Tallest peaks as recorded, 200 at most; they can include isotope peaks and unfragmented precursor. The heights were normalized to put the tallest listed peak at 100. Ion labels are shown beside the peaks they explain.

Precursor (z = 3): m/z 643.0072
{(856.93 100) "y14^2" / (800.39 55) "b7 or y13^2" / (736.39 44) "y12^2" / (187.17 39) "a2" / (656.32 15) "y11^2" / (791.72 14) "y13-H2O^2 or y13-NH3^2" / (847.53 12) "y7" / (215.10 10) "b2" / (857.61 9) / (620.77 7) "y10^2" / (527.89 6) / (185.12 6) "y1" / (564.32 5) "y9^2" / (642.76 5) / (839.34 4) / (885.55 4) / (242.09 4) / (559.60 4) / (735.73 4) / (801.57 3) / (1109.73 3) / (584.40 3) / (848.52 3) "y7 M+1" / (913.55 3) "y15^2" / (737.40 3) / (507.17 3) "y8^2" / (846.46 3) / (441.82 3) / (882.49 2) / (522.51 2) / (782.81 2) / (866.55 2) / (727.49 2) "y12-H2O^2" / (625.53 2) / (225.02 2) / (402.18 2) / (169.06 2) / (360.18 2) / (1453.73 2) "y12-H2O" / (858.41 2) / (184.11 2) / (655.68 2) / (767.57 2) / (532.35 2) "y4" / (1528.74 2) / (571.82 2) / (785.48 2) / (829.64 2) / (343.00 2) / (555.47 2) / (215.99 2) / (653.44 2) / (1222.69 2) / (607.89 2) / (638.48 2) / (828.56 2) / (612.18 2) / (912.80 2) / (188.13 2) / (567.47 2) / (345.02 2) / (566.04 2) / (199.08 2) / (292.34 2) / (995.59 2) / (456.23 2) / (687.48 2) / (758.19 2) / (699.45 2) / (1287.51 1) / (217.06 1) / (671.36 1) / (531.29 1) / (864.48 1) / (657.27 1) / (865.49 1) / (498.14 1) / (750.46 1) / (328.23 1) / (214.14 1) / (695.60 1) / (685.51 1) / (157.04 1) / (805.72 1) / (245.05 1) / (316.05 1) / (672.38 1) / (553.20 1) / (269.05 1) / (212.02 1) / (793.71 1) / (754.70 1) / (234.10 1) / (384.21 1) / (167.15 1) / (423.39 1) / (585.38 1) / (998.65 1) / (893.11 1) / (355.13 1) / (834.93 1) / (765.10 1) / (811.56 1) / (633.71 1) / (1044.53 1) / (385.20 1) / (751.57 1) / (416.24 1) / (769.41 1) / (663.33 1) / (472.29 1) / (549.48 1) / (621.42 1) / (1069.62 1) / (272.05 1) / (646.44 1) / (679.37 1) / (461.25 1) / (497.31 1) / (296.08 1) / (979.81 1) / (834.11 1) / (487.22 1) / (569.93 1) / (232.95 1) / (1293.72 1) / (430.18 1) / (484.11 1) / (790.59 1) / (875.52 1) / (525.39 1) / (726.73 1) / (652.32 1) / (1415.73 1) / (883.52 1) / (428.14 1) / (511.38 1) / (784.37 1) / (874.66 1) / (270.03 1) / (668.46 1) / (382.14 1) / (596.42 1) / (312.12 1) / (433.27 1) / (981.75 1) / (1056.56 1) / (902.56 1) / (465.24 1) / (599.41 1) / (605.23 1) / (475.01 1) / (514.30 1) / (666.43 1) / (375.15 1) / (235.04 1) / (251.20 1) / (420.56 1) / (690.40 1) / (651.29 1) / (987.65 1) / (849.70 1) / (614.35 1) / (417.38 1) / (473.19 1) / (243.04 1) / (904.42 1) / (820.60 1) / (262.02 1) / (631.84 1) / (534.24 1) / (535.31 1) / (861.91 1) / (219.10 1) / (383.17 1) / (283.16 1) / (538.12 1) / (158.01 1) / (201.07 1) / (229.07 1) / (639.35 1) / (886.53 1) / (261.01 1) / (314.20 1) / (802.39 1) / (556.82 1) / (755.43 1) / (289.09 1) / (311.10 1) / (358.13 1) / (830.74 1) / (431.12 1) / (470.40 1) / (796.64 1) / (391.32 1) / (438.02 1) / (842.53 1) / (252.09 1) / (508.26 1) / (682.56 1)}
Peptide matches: {"TILQC(+57.02)ALNR(+10.01)PAFFAER(+10.01)": "99%"}
Modifications: carbamidomethylation on C5, a heavy SILAC label on R9 and a heavy SILAC label on R16
Protein: Annexin A7 (ANXA7, P20073)
Taxon: Homo sapiens
Precursor neutral mass: 1926.000 Da
Order not fixed by the main ion series: L3-Q4, P10-F12, F13-E15

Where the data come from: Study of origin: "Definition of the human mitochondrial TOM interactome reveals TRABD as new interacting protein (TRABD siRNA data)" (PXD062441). Derived from Homo sapiens. Sample details: strain: HEK293 Flp-In T-REx; material: whole cell lysate; medium: SILAC DMEM high glucose with 10% dialyzed FBS; time: 72 h after siRNA transfection; silac mix: TRABD siRNA versus non-targeting siRNA. Protein digestion was performed with trypsin. Note that the data were acquired on Orbitrap Ascend with HCD fragmentation. Expect fragment mass errors of up to 0.5 m/z.